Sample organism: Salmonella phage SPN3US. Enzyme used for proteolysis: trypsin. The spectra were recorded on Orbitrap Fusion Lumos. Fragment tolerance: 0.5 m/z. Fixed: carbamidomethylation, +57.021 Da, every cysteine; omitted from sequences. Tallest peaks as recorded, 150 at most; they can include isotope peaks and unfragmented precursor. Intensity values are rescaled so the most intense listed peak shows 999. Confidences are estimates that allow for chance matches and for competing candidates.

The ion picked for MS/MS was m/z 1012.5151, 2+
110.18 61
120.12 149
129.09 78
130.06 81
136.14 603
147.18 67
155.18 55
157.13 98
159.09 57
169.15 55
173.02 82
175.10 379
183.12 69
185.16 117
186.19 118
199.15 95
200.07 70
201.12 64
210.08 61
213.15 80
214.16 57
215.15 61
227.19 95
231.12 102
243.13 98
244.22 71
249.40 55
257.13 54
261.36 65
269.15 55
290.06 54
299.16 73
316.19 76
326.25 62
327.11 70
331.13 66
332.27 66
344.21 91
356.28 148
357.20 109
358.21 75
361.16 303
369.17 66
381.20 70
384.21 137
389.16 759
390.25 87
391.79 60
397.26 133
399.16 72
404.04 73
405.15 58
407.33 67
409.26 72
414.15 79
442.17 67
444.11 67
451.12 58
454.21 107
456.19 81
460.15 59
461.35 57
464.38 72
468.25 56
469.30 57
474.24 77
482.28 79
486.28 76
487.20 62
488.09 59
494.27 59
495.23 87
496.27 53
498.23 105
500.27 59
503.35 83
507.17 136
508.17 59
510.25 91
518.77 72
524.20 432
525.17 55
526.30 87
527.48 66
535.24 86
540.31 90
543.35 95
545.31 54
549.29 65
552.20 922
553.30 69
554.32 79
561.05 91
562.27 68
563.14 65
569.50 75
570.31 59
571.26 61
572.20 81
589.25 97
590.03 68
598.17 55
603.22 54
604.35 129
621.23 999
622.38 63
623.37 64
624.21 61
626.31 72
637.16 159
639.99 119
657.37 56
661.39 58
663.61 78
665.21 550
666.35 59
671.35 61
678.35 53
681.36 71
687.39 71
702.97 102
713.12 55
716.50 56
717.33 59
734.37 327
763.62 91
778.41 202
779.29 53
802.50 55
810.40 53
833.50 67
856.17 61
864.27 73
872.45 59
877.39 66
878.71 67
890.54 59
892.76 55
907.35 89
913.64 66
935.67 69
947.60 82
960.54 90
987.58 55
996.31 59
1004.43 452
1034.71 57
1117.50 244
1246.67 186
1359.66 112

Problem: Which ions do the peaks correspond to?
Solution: 175.10 y1 +R; 290.06 y2 +D; 524.20 y4 +SF; 621.23 y5 +P; 734.37 y6 +L; 833.50 y7 +V; 947.60 y8 +N; 1004.43 y9 +G; 1117.50 y10 +L; 1246.67 y11 +E; 1359.66 y12 +I; 389.16 b3 +[-17.0265]-QNY; 552.20 b4 +Y; 665.21 b5 +I; 778.41 b6 +I; 907.35 b7 +E; 157.13 y1-H2O; 507.17 y4-NH3; 603.22 y5-H2O; 717.33 y6-NH3; 535.24 b4-NH3; 361.16 a3; 120.12 immonium F; 136.14 immonium Y; 390.25 b3+i; 508.17 y4-NH3+i; 525.17 y4+i; 553.30 b4+i; 622.38 y5+i; 666.35 b5+i; 779.29 b6+i

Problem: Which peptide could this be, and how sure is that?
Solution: [-17.0265]-QNYYIIELGNVLPSFDR, 99%

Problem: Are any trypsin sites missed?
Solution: It has none.

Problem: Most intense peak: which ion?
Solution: m/z 621.23 is due to y5, that is, the last 5 residues (PSFDR), charge 1+.